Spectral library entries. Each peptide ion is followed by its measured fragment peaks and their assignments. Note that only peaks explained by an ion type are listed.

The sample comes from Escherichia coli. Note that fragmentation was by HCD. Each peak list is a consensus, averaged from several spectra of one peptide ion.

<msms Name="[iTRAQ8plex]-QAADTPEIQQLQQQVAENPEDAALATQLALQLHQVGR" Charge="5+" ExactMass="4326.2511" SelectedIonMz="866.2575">
<peak_mz>101.072 102.056 110.072 145.101 171.114 173.093 175.120 185.130 199.109 201.088 212.104 227.104 230.115 232.142 242.151 244.094 257.126 258.109 305.211 315.132 331.211 340.189 342.132 370.211 385.184 413.169 433.271 459.271 468.250 484.203 498.271 504.308 575.346 596.330 677.709 682.392 682.900 690.374 709.412 717.918 773.410 774.446 774.960 791.424 837.474 845.498 903.010 903.513 950.562 989.531 1016.062 1017.520 1021.598 1064.549 1134.684 1262.748 1263.734 1363.793 1386.717 1434.827 1547.902</peak_mz>
<abundance>661 182 217 168 99 114 196 107 350 187 116 728 111 354 363 94 628 178 239 104 224 128 487 288 158 187 577 281 154 183 134 350 243 480 137 126 160 649 362 161 203 146 109 980 392 128 110 149 322 115 298 1000 485 98 264 202 146 302 109 292 136</abundance>
<ann>"immonium Q" "immonium E" "immonium H" "int AT-CO" "int VA" "int AT" "y1" "int AL" "int TP" "int AE" "int NP" "int PE" "int TQ" "y2" "int IQ" "int EN" "int QQ" "int AAD" "intact tag" "int AEN" "y3" "int PEI" "int PED" "int IQQ" "int QQQ" "int PEDA" "b1" "y4" "int PEIQ" "int PEDAA" "int QQLQ" "b2" "b3" "y5" "y19+++" "y12++" "y12++ iso1" "b4" "y6" "y13++" "b5-H2O" "y14++" "y14++ iso1" "b5" "y7" "y16++" "y17++" "y17++ iso1" "y8" "a7" "y19++" "b7" "y9" "y20-NH3++" "y10" "y11" "y11 iso1" "y12" "b10" "y13" "y14"</ann>
</msms>
Estimated probability: 99%

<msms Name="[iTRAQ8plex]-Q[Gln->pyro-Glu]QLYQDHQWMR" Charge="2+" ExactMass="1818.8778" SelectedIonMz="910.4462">
<peak_mz>101.072 110.072 136.077 158.093 175.120 289.133 305.211 306.161 492.241 600.806 664.835 757.362 820.444 901.440 948.505 1063.539 1200.594 1328.658</peak_mz>
<abundance>39 348 34 53 584 37 237 58 74 42 260 1000 126 133 57 669 125 46</abundance>
<ann>"immonium Q" "immonium H" "immonium Y" "y1-NH3" "y1" "y2-NH3" "intact tag" "y2" "y3" "b7++" "b8++" "y5" "b4" "precursor-H2O++" "b5" "b6" "b7" "b8"</ann>
</msms>
Estimated probability: 99%

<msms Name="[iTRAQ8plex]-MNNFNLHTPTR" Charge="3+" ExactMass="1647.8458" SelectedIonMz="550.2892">
<peak_mz>104.054 110.073 157.110 158.094 175.121 187.109 259.141 297.163 305.212 306.168 353.707 356.195 373.224 408.258 436.253 474.271 593.319 611.331 664.340 724.413 783.414 811.411 821.433 838.461 925.451 1038.534</peak_mz>
<abundance>125 1000 20 96 403 33 28 71 231 38 17 73 195 23 185 217 41 176 234 74 27 45 22 81 105 27</abundance>
<ann>"immonium M" "immonium H" "y1-H2O" "y1-NH3" "y1" "y3++" "y2-NH3" "y5-H2O++" "intact tag" "y5++" "y6-H2O++" "y3-NH3" "y3" "a1" "b1" "y4" "y5-H2O" "y5" "b3" "y6" "a4" "b4" "y7-NH3" "y7" "b5" "b6"</ann>
</msms>
Estimated probability: 99%

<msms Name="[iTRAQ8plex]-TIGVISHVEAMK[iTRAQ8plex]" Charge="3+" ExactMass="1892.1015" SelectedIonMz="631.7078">
<peak_mz>102.056 104.054 110.072 305.211 406.259 451.318 452.329 497.805 501.333 506.809 519.340 548.378 576.367 582.364 653.397 659.367 675.438 676.431 764.419 782.443 788.521 857.548 875.553 876.570 881.513</peak_mz>
<abundance>78 71 1000 180 65 308 53 39 39 48 67 44 111 48 54 55 136 34 34 98 61 93 94 49 54</abundance>
<ann>"immonium E" "immonium M" "immonium H" "intact tag" "b1" "y1" "y1 iso1" "b7-H2O++" "b2-H2O" "b7++" "b2" "a3" "b3" "y2" "y3" "y9++" "b4" "b4 iso1" "y4-H2O" "y4" "b5" "b6-H2O" "b6" "b6 iso1" "y5"</ann>
</msms>
Estimated probability: 99%

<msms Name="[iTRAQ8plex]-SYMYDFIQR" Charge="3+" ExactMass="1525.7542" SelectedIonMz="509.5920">
<peak_mz>101.072 104.054 136.077 158.093 175.120 286.155 303.180 305.212 364.250 392.243 416.266 527.313 537.297 555.312 563.334 658.362 678.360 686.353 841.424</peak_mz>
<abundance>88 424 1000 53 364 48 52 152 25 250 106 134 88 211 202 42 167 104 133</abundance>
<ann>"immonium Q" "immonium M" "immonium Y" "y1-NH3" "y1" "y2-NH3" "y2" "intact tag" "a1" "b1" "y3" "a2" "b2-H2O" "b2" "y4" "a3" "y5" "b3" "y6"</ann>
</msms>
Estimated probability: 99%